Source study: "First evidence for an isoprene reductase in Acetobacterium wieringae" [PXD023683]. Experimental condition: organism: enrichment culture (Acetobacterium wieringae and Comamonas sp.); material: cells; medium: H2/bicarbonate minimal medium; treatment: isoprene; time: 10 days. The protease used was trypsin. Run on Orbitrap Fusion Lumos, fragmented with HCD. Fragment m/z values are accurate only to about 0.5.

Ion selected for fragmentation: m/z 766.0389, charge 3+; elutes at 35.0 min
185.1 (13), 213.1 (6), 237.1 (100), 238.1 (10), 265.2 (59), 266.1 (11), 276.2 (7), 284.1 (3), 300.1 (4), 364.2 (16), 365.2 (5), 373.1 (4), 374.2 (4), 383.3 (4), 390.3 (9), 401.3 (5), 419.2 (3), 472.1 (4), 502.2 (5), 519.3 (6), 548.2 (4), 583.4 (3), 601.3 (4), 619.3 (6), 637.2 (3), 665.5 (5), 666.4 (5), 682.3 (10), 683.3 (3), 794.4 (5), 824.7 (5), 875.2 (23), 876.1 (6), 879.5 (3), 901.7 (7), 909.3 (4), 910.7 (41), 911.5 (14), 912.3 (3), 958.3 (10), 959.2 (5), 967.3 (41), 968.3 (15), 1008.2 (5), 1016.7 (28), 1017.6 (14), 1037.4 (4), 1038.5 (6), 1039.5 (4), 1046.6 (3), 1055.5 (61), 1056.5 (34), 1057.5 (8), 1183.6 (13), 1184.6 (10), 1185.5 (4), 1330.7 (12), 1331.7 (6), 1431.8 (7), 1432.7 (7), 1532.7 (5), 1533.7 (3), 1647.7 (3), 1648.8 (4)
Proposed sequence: TYVIATDTTFKPFEYENEK [very high]
Modifications: none | Share of listed intensity explained: 74% | Backbone bonds with an ion: 14 of 18 | Measured neutral mass: 2295.095 Da
Peak identities:
185.1 13 ?
213.1 6 ?
237.1 100 a2
238.1 10 ?
265.2 59 b2
266.1 11 ?
276.2 7 y2
284.1 3 ?
300.1 4 ?
364.2 16 b3
365.2 5 b3 13C
373.1 4 y3-NH3
374.2 4 ?
383.3 4 ?
390.3 9 y3
401.3 5 ?
419.2 3 ?
472.1 4 ?
502.2 5 y4-NH3
519.3 6 y4
548.2 4 ?
583.4 3 ?
601.3 4 ?
619.3 6 ?
637.2 3 ?
665.5 5 ?
666.4 5 ?
682.3 10 y5
683.3 3 y5 13C
794.4 5 y6-NH3
824.7 5 y13 2+
875.2 23 y14 2+
876.1 6 ?
879.5 3 ?
901.7 7 ?
909.3 4 ?
910.7 41 y15 2+
911.5 14 ?
912.3 3 ?
958.3 10 y16-H2O 2+ or y7
959.2 5 ?
967.3 41 y16 2+
968.3 15 ?
1008.2 5 ?
1016.7 28 y17 2+
1017.6 14 ?
1037.4 4 y8-H2O
1038.5 6 y8-NH3
1039.5 4 y8-NH3 13C
1046.6 3 ?
1055.5 61 y8
1056.5 34 y8 13C
1057.5 8 ?
1183.6 13 y9
1184.6 10 y9 13C
1185.5 4 ?
1330.7 12 y10
1331.7 6 y10 13C
1431.8 7 y11
1432.7 7 y11 13C
1532.7 5 y12
1533.7 3 y12 13C
1647.7 3 y13
1648.8 4 ?